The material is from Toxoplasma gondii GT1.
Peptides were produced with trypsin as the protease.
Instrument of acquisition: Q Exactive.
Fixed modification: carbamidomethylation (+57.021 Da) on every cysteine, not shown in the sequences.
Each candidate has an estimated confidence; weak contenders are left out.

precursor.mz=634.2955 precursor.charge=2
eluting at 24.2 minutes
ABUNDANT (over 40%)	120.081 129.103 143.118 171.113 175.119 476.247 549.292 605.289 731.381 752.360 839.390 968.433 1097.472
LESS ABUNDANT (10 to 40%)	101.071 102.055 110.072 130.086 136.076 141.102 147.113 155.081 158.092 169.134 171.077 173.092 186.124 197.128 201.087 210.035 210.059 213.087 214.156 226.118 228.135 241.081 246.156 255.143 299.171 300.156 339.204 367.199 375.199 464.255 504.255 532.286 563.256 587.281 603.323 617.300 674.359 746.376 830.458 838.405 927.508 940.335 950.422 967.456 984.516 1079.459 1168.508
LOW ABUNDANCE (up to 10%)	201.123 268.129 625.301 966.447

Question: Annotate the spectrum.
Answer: 175.12 = y1 +R; 246.16 = y2 +A; 375.20 = y3 +E; 476.25 = y4 +T; 605.29 = y5 +E; 752.36 = y6 +F; 839.39 = y7 +S; 968.43 = y8 +E; 1097.47 = y9 +E; 1168.51 = y10 +A; 171.11 = b2 +VA; 300.16 = b3 +E; 158.09 = y1-NH3; 587.28 = y5-H2O; 950.42 = y8-H2O; 1079.46 = y9-H2O; 143.12 = a2; 173.09 = internal AE-CO; 201.09 = internal AE; 102.06 = imm(E); 120.08 = imm(F)

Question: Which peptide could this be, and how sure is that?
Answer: VAEESFETEAR
P(correct): 99%

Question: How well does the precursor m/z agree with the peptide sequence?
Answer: From the calculated m/z, 634.2937, an error of +2.9 ppm follows.

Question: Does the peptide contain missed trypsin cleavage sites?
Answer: No.

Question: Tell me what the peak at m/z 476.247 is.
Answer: Peak m/z 476.247 -> y4: the last 4 residues (TEAR), charge 1+.